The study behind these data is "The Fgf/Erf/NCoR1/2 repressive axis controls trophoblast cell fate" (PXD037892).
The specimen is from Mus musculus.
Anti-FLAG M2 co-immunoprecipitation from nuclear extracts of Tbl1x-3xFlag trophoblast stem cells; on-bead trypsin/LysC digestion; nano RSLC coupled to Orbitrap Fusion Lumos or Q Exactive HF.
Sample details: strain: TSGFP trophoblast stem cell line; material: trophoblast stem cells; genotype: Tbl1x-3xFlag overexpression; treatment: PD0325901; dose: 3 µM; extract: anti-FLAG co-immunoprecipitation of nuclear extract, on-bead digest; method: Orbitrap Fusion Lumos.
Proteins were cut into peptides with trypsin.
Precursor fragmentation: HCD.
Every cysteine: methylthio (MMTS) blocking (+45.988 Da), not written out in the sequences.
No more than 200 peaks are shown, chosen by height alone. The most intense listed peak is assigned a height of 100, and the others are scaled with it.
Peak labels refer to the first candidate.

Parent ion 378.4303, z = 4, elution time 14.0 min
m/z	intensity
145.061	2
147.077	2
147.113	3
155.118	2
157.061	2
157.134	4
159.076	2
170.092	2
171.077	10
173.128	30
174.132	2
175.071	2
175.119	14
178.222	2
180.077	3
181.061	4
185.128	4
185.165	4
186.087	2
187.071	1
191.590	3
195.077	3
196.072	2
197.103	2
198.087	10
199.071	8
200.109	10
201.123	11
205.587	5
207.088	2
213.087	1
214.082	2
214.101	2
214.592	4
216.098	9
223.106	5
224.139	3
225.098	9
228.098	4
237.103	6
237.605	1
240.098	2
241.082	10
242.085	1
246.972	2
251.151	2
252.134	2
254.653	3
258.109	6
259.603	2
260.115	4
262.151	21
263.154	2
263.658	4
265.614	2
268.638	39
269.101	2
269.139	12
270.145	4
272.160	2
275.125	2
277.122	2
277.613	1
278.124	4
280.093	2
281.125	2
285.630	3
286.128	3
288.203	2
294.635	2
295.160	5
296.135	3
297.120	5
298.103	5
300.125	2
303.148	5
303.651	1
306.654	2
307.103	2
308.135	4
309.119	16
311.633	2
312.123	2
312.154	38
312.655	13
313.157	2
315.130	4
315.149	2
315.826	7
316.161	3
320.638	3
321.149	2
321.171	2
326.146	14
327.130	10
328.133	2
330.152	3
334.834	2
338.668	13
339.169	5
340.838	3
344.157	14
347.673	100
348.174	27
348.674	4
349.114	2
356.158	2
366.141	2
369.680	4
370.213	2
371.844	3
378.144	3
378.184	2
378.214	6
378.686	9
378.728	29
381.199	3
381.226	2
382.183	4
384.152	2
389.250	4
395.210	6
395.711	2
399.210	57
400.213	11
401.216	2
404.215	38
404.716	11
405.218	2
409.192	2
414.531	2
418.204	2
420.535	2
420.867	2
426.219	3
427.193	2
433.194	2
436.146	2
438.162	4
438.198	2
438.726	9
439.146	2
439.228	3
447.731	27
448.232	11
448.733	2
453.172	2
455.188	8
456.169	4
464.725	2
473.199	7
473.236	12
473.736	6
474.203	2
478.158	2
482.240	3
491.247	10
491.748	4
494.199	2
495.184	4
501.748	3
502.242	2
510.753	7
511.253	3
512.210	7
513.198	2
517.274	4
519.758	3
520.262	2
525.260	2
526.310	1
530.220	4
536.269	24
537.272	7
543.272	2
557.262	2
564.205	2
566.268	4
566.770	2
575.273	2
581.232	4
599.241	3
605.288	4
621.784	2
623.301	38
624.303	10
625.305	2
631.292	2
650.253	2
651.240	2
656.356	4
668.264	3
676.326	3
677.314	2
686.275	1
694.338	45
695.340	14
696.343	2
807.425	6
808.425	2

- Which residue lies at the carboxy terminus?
  R = arginine.

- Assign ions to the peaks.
  175.12 (y1), 262.15 (y2), 399.21 (y3), 200.11 (y3²⁺), 536.27 (y4), 268.64 (y4²⁺), 623.30 (y5), 312.15 (y5²⁺), 694.34 (y6), 347.67 (y6²⁺), 807.43 (y7), 404.22 (y7²⁺), 447.73 (y8²⁺), 491.25 (y9²⁺), 519.76 (y10²⁺), 216.10 (b2), 344.16 (b3), 473.20 (b4), 530.22 (b5), 381.20 (y3-H2O), 382.18 (y3-NH3), 605.29 (y5-H2O), 303.15 (y5-H2O²⁺), 676.33 (y6-H2O), 677.31 (y6-NH3), 338.67 (y6-H2O²⁺), 395.21 (y7-H2O²⁺), 438.73 (y8-H2O²⁺), 482.24 (y9-H2O²⁺), 510.75 (y10-H2O²⁺), 575.27 (y11-H2O²⁺), 198.09 (b2-H2O), 199.07 (b2-NH3), 326.15 (b3-H2O), 327.13 (b3-NH3), 455.19 (b4-H2O), 456.17 (b4-NH3), 512.21 (b5-H2O), 513.20 (b5-NH3), 599.24 (b6-H2O), 686.28 (b7-H2O), 145.06 (internal-GS), 147.08 (internal-SS-CO), 157.06 (internal-SS-H2O), 157.13 (internal-LA-CO), 159.08 (internal-AS), 173.13 (internal-SL-CO), 175.07 (internal-SS), 185.13 (internal-LA), 187.07 (internal-EG), 197.10 (internal-SH-CO), 201.12 (internal-SL), 207.09 (internal-SH-H2O), 225.10 (internal-SH), 240.10 (internal-QE-H2O), 258.11 (internal-QE), 272.16 (internal-SLA), 275.13 (internal-HH), 278.12 (internal-ASH-H2O), 296.14 (internal-ASH), 297.12 (internal-QEG-H2O), 315.13 (internal-QEG), 433.19 (internal-ASHH), 174.13 (internal-SL-CO M+1), 263.15 (y2 M+1), 269.14 (y4²⁺ M+1), 303.65 (y5-H2O²⁺ M+1), 312.66 (y5²⁺ M+1), 313.16 (y5²⁺ M+2), 328.13 (b3-NH3 M+1), 339.17 (y6-H2O²⁺ M+1), 348.17 (y6²⁺ M+1), 348.67 (y6²⁺ M+2), 395.71 (y7-H2O²⁺ M+1), 400.21 (y3 M+1), 401.22 (y3 M+2), 404.72 (y7²⁺ M+1), 405.22 (y7²⁺ M+2), 439.23 (y8-H2O²⁺ M+1), 448.23 (y8²⁺ M+1), 448.73 (y8²⁺ M+2), 474.20 (b4 M+1), 491.75 (y9²⁺ M+1), 511.25 (y10-H2O²⁺ M+1), 520.26 (y10²⁺ M+1), 537.27 (y4 M+1), 624.30 (y5 M+1), 625.31 (y5 M+2), 695.34 (y6 M+1), 696.34 (y6 M+2), 808.43 (y7 M+1)

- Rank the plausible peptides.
  QSQEGSSLASHHSR [secure]